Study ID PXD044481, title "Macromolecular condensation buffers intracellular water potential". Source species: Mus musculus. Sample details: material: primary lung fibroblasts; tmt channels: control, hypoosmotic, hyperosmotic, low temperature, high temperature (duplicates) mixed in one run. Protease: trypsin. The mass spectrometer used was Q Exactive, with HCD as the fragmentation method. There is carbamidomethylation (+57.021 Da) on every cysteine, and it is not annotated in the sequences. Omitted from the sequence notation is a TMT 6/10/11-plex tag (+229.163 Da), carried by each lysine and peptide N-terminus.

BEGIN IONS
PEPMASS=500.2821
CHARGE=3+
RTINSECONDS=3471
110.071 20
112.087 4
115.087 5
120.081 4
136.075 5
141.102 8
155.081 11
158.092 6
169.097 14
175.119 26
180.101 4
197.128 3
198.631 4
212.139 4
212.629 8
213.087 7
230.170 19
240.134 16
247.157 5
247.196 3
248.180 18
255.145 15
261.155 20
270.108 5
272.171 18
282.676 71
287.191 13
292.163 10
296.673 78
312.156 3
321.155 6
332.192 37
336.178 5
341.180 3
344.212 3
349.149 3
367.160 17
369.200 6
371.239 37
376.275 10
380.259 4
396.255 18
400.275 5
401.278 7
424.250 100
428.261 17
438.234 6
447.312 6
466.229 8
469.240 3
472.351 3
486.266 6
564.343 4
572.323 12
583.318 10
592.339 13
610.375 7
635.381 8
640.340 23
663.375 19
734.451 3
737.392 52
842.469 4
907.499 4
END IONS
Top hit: GHPAAVPGPDVPR, 99%
Elemental formula: C64[13C]4H108N19[15N]O18 | Error: -0.7 ppm | Intensity explained: 75% | Bonds covered: 12 of 12 | Organism: Mus musculus | Precursor neutral mass: 1497.824 Da | Residues whose order the peaks leave open: none
Peak labels:
* 110.071 = imm(H)
* 112.087 = imm(R-17)
* 141.102 = int. PA-28
* 155.081 = int. PG
* 158.092 = y1-17
* 169.097 = int. PA
* 175.119 = y1
* 197.128 = int. VP
* 212.629 = b2(2+)
* 213.087 = int. PD
* 230.170 = intact tag
* 240.134 = int. PAA
* 255.145 = y2-17
* 261.155 = b3(2+)
* 270.108 = int. GPD
* 272.171 = y2
* 287.191 = b1
* 292.163 = y5(2+)
* 296.673 = b4(2+)
* 312.156 = int. PDV
* 332.192 = b5(2+)
* 367.160 = int. PGPD
* 369.200 = y7(2+)
* 371.239 = y3
* 396.255 = a2
* 424.250 = b2
* 466.229 = int. PGPDV
* 469.240 = y4-17
* 486.266 = y4
* 564.343 = a4
* 583.318 = y5
* 592.339 = b4
* 635.381 = a5
* 640.340 = y6
* 663.375 = b5
* 737.392 = y7
* 907.499 = y9